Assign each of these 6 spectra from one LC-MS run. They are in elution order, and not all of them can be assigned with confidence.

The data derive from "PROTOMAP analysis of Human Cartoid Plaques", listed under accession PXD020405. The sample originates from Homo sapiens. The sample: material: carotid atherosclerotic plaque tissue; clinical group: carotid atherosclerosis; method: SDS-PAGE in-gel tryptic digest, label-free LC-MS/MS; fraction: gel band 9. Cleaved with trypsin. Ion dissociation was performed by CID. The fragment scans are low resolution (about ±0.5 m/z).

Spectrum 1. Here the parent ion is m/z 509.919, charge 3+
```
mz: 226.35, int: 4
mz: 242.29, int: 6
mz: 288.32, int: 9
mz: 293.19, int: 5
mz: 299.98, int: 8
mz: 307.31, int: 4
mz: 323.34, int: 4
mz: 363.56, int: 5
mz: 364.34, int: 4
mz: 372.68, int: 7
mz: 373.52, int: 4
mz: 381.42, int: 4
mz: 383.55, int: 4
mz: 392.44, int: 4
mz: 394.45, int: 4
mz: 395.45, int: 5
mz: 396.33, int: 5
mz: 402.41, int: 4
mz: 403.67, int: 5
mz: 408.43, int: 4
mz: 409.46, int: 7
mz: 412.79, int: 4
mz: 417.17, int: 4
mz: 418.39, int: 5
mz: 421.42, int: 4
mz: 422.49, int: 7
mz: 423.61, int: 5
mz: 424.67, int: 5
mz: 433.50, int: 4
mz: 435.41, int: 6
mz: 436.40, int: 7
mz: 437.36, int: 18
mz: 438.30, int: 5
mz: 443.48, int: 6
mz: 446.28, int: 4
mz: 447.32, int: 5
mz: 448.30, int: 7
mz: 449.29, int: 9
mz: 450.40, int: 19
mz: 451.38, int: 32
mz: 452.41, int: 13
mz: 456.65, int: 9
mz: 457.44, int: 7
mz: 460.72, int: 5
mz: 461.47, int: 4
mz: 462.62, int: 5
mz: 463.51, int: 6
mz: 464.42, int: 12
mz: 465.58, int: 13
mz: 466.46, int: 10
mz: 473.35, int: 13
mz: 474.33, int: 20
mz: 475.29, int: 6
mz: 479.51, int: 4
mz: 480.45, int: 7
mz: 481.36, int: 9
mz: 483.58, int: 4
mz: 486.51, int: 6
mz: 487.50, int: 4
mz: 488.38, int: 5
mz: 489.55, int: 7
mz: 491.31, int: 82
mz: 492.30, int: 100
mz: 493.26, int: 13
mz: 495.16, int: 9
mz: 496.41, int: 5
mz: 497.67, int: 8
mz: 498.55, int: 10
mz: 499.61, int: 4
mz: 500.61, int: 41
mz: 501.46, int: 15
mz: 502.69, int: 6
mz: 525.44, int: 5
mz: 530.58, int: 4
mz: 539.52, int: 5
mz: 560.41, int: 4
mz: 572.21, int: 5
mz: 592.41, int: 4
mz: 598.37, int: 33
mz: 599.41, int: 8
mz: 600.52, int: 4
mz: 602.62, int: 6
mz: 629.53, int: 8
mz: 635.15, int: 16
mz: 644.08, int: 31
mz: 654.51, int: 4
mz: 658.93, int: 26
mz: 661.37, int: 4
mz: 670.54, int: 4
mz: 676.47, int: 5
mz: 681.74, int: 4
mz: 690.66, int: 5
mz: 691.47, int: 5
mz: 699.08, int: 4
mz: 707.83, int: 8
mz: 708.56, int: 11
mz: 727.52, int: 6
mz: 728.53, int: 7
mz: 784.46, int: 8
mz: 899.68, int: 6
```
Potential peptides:
#1 IKSGNEN(deam)GEFYLR - 0.95
Ions assigned: 288.32 y(2); 451.38 y(3); 598.37 y(4); 450.40 y(7)++; 644.08 y(11)++; 242.29 b(2); 500.61 b(5); 629.53 b(6); 452.41 y(3) M+1; 501.46 b(5) M+1; 599.41 y(4) M+1

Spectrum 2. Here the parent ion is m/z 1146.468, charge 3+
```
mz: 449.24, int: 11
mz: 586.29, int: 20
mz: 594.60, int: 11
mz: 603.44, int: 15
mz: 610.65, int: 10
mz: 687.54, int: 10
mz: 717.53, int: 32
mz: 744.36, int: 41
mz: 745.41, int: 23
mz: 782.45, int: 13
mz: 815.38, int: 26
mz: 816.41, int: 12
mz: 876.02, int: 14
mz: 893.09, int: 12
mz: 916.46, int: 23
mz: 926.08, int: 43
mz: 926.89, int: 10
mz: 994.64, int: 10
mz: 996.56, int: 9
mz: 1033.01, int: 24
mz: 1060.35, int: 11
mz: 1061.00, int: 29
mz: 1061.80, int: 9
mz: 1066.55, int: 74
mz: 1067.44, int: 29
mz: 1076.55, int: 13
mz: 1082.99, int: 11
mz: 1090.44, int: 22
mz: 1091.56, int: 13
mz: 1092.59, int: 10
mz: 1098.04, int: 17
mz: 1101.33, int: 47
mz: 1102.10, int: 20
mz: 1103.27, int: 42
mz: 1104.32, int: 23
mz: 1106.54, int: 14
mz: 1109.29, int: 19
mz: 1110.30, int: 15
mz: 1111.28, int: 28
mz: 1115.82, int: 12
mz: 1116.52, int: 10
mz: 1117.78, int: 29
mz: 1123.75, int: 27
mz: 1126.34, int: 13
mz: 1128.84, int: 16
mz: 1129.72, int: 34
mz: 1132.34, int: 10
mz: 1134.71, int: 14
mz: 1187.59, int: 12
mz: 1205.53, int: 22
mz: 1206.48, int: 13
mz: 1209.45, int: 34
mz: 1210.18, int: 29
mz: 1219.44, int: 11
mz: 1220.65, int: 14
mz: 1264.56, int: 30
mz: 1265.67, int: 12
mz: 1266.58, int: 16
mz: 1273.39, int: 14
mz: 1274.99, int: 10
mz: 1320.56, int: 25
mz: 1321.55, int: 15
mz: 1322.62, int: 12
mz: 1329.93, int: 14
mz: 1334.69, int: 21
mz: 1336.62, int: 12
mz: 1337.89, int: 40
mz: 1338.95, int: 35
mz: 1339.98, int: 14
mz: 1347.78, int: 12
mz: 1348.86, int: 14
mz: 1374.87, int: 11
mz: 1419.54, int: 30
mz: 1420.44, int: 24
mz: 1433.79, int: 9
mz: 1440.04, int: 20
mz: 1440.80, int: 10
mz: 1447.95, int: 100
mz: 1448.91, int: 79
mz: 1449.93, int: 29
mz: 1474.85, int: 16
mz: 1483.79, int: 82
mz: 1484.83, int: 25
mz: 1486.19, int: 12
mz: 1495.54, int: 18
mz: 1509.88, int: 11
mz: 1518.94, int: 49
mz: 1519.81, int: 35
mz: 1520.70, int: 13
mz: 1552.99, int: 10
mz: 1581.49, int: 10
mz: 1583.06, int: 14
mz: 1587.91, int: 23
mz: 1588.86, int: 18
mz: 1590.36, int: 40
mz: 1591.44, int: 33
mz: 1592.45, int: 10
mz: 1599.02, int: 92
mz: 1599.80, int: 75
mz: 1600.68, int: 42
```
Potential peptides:
#1 IQC(cam)AAGYEQSEHNVC(pam)QDIDEC(cam)TAGTHNC(cam)R - 0.70
#2 anything else - 0.30
Ions assigned: 449.24 y(3); 586.29 y(4); 744.36 y(6); 815.38 y(7); 916.46 y(8); 1076.55 y(9); 1205.53 y(10); 603.44 y(10)++; 1320.56 y(11); 717.53 y(12)++; 926.08 y(15)++; 1101.33 y(18)++; 1209.45 y(20)++; 1273.39 y(21)++; 1337.89 y(22)++; 1419.54 y(23)++; 1447.95 y(24)++; 1518.94 y(26)++; 1599.02 y(27)++; 1347.78 b(23)++; 1090.44 b(10)-H2O; 1219.44 b(11)-H2O; 745.41 y(6) M+1; 816.41 y(7) M+1; 1091.56 b(10)-H2O M+1; 1206.48 y(10) M+1; 1321.55 y(11) M+1

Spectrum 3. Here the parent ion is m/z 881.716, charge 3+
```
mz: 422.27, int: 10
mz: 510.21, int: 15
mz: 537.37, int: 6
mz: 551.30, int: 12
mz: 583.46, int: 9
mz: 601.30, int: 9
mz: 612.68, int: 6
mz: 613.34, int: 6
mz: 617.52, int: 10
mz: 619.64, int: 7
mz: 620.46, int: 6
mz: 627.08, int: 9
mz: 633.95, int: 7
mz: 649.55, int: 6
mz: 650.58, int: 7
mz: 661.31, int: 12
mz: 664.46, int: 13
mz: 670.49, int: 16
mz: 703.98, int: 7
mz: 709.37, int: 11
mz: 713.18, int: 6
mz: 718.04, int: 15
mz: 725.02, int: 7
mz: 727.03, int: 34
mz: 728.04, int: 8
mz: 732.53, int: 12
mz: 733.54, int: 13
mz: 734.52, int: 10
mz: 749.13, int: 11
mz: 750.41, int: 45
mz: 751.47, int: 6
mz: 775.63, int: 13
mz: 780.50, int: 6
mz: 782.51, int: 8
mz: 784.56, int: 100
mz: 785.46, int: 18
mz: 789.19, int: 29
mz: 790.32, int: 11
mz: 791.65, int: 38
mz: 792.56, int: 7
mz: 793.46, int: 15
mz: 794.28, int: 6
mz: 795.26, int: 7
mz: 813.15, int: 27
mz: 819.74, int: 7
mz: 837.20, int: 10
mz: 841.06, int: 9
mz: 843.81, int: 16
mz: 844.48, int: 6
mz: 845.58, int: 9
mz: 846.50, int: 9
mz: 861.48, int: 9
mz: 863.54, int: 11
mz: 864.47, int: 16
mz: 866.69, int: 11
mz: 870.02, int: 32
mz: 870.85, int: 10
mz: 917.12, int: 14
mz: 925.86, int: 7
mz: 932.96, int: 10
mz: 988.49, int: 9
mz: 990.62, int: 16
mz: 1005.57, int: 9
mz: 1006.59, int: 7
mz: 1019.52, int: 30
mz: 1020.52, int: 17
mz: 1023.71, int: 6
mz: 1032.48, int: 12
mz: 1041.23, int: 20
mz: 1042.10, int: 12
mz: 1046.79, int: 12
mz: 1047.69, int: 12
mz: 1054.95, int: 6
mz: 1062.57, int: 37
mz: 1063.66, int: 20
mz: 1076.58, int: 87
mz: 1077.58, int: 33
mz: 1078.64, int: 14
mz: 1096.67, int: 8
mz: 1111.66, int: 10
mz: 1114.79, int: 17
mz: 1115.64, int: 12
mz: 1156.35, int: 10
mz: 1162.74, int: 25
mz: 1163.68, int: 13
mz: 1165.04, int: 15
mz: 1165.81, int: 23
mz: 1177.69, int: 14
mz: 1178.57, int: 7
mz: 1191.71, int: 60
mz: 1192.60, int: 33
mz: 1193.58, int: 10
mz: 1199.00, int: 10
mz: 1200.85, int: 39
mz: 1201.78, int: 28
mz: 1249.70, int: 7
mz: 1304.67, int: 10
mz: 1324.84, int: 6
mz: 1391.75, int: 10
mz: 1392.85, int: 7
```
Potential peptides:
#1 DKATFGC(cam)HDGYSLDGPEEIEC(pam)TK - 0.70
#2 anything else - 0.30
Ions assigned: 422.27 y(3); 551.30 y(4); 664.46 y(5); 793.46 y(6); 1019.52 y(8); 1076.58 y(9); 1191.71 y(10); 1304.67 y(11); 1391.75 y(12); 1041.23 y(18)++; 1114.79 y(19)++; 1165.04 y(20)++; 1200.85 y(21)++; 780.50 b(7); 1032.48 b(9); 627.08 b(11)++; 670.49 b(12)++; 727.03 b(13)++; 784.56 b(14)++; 813.15 b(15)++; 861.48 b(16)++; 925.86 b(17)++; 990.62 b(18)++; 1111.66 b(20)++; 718.04 b(13)-H2O++; 794.28 y(6) M+1; 1020.52 y(8) M+1; 1077.58 y(9) M+1; 1192.60 y(10) M+1; 1392.85 y(12) M+1

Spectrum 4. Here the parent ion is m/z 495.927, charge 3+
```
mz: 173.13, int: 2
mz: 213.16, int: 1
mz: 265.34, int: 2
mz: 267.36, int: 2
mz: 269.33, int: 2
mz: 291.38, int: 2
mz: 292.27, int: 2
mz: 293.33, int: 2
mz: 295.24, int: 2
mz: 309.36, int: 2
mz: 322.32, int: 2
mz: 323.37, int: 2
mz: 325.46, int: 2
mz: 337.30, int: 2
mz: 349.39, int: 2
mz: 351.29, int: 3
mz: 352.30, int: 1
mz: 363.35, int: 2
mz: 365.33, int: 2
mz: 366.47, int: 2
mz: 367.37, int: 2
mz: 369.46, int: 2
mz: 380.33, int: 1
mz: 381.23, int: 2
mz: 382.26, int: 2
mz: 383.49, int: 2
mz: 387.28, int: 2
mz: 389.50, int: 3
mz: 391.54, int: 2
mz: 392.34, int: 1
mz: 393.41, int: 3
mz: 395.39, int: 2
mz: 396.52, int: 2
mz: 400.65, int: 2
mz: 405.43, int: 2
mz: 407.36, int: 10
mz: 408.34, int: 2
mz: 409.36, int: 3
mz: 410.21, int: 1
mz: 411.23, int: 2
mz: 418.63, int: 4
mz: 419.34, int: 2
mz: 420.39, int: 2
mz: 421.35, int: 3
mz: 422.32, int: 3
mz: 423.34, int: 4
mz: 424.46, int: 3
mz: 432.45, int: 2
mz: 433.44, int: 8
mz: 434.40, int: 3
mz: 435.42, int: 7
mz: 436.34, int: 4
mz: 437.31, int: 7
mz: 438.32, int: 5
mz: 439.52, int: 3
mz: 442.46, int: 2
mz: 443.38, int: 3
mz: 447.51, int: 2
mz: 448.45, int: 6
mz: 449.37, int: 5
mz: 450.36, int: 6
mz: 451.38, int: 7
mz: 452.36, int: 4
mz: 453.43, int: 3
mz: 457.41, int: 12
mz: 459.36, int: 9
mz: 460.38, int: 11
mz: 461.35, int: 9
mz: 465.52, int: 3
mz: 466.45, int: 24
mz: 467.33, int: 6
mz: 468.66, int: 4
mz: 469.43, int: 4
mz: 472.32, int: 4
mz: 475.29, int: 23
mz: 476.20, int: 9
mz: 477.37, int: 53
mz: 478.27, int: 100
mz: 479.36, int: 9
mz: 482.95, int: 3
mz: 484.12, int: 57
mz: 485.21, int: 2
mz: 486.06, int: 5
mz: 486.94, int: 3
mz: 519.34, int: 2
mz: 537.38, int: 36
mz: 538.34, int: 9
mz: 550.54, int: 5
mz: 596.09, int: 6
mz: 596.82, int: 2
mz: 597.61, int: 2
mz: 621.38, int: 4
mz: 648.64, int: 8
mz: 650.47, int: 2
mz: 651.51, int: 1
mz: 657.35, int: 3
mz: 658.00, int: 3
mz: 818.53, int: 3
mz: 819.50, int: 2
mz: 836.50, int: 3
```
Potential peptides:
#1 ATTIYANTINTFR - 0.80
#2 anything else - 0.20
Ions assigned: 322.32 y(2); 423.34 y(3); 537.38 y(4); 433.44 y(7)++; 387.28 b(4); 621.38 b(6); 836.50 b(8); 475.29 b(9)++; 466.45 b(9)-H2O++; 538.34 y(4) M+1

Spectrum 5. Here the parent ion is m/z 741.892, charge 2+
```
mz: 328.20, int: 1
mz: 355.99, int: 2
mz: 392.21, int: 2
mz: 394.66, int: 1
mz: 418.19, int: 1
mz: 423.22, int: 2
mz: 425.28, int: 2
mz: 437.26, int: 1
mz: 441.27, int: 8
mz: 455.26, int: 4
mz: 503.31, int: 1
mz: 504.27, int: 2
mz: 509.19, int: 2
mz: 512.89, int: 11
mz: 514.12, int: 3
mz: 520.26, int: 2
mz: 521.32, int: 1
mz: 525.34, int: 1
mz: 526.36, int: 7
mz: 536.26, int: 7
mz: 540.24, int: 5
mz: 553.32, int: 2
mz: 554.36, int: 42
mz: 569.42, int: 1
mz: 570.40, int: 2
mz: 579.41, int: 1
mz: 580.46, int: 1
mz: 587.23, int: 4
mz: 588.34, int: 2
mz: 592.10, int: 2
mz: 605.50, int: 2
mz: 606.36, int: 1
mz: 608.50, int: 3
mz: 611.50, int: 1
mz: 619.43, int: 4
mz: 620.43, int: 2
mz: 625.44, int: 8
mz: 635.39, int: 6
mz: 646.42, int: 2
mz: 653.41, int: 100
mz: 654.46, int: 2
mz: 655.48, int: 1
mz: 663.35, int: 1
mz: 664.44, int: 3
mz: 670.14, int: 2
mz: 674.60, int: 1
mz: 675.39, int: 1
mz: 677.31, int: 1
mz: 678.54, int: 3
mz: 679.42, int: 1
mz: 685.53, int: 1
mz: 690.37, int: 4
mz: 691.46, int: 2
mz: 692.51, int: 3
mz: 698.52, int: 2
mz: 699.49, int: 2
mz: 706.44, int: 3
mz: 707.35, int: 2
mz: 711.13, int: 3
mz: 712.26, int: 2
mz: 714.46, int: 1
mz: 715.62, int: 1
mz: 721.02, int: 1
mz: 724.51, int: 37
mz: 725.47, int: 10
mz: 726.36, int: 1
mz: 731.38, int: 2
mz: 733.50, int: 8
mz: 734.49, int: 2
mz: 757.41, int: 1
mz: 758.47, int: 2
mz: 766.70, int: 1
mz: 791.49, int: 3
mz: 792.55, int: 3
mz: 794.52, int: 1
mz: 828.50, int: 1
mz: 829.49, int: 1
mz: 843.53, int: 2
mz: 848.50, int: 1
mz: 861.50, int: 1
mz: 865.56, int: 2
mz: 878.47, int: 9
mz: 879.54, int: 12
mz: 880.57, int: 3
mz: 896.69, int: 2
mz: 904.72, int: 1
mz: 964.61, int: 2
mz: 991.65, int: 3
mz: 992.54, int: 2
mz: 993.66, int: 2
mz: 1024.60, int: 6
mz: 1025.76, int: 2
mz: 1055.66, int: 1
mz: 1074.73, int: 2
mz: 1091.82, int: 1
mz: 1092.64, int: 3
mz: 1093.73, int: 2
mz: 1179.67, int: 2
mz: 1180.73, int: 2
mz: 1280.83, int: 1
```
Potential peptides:
#1 GVFSTISTAVQSTGK - 0.90
Ions assigned: 392.21 y(4); 520.26 y(5); 619.43 y(6); 690.37 y(7); 791.49 y(8); 878.47 y(9); 991.65 y(10); 1092.64 y(11); 605.50 b(6); 692.51 b(7); 620.43 y(6) M+1; 691.46 y(7) M+1; 1093.73 y(11) M+1

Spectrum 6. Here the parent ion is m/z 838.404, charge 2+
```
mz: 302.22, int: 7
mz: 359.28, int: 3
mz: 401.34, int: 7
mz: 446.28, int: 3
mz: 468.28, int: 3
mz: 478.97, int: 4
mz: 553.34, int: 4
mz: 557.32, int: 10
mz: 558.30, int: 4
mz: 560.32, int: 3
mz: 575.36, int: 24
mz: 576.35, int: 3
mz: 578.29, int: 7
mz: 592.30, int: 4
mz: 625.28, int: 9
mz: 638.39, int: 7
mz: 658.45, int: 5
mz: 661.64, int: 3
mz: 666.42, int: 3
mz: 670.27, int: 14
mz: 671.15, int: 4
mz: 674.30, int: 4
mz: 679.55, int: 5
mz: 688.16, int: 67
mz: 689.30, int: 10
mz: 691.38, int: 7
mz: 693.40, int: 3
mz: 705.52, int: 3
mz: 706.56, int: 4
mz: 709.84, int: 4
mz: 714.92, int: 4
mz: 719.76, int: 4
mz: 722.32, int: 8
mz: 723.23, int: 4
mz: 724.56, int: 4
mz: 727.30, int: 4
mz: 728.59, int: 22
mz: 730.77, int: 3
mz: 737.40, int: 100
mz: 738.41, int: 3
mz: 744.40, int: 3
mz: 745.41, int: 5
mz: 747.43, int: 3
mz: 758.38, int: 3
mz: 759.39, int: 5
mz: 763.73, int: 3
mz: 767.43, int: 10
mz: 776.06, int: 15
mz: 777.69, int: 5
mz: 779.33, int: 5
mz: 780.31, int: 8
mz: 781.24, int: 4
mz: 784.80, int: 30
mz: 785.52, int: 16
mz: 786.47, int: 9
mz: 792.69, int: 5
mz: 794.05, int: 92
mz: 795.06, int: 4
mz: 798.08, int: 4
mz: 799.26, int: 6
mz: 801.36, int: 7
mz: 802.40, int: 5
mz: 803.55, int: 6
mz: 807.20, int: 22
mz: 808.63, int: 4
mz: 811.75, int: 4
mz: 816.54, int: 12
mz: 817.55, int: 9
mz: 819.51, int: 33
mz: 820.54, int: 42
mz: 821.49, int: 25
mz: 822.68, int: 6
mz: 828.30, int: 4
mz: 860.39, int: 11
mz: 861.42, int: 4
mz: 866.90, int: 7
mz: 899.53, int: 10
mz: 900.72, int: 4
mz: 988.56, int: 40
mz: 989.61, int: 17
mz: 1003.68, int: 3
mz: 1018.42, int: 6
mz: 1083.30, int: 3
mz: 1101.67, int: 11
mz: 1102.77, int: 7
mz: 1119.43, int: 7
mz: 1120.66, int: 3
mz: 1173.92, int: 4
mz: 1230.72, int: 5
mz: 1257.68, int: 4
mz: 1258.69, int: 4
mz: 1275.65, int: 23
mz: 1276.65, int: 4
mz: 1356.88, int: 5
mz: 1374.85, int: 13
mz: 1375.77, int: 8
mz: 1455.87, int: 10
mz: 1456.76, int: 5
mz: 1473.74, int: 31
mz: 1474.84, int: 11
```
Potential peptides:
#1 SQDDEIGDGTTGVVVLA - 0.99
Ions assigned: 302.22 y(3); 401.34 y(4); 658.45 y(7); 816.54 y(9); 988.56 y(11); 1101.67 y(12); 1230.72 y(13); 446.28 b(4); 575.36 b(5); 688.16 b(6); 745.41 b(7); 860.39 b(8); 1018.42 b(10); 1119.43 b(11); 1275.65 b(13); 1473.74 b(15); 670.27 b(6)-H2O; 727.30 b(7)-H2O; 899.53 b(9)-H2O; 557.32 b(5)-H2O or y(6); 576.35 b(5) M+1; 671.15 b(6)-H2O M+1; 689.30 b(6) M+1; 861.42 b(8) M+1; 900.72 b(9)-H2O M+1; 989.61 y(11) M+1; 1102.77 y(12) M+1; 1276.65 b(13) M+1; 1474.84 b(15) M+1